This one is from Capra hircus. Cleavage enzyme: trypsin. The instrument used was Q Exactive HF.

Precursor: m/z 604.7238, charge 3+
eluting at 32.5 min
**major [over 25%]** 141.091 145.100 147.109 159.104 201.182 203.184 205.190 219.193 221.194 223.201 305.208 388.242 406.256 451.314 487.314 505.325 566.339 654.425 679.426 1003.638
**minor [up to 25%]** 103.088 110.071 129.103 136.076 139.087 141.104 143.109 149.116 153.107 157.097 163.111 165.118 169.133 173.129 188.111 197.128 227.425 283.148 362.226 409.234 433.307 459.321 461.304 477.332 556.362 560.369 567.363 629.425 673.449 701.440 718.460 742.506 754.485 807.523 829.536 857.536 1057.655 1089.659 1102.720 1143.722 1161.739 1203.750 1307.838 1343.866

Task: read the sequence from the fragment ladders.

The precursor at m/z 604.7238 with charge 3+ has a neutral mass of 1811.150 Da.

From the C-terminus, the y series, with water plus one proton (19.018) as its origin:
y1 451.314: +432.296 = K(+304.21)
y2 566.339: +115.025 = D
y3 679.426: +113.087 = L/I
y ion 1307.838: +628.412 = a gap of unknown composition
From the last y ion to the whole peptide (MH+): 504.32 = a gap, perhaps L/I + S, or T + V, after taking off the terminal +304.21

b fragments, read from the N-terminus, starting with one proton (1.007):
b1 406.256: +405.249 = T with the terminal +304.21
b2 505.325: +99.069 = V
b4 701.440: +196.115 = a gap, perhaps P + V

b 701.440 plus y 679.426 differs from the neutral mass plus two protons by 432.30 = K(+304.21)

Partial sequence: (itraq8)-TV(196.115 Da)K(itraq8)LDK(itraq8). Leu and Ile weigh the same, so both are written L.

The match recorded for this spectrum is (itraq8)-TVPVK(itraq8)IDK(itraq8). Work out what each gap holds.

PV accounts for the 196.115 gap (calc. 196.121).
Total: 1811.165 Da calculated, 1811.150 Da from the precursor.

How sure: confident, 99%
Assignments:
* 305.21 = whole tag
* 406.26 = b(1)
* 433.31 = y(1)-H2O
* 451.31 = y(1)
* 477.33 = a(2)
* 487.31 = b(2)-H2O
* 505.33 = b(2)
* 556.36 = y(4)^2
* 566.34 = y(2)
* 629.43 = int PVK(itraq8)
* 654.43 = y(6)^2
* 673.45 = a(4)
* 679.43 = y(3)
* 701.44 = b(4)
* 742.51 = int PVK(itraq8)I
* 857.54 = int PVK(itraq8)ID
* 1307.84 = y(6)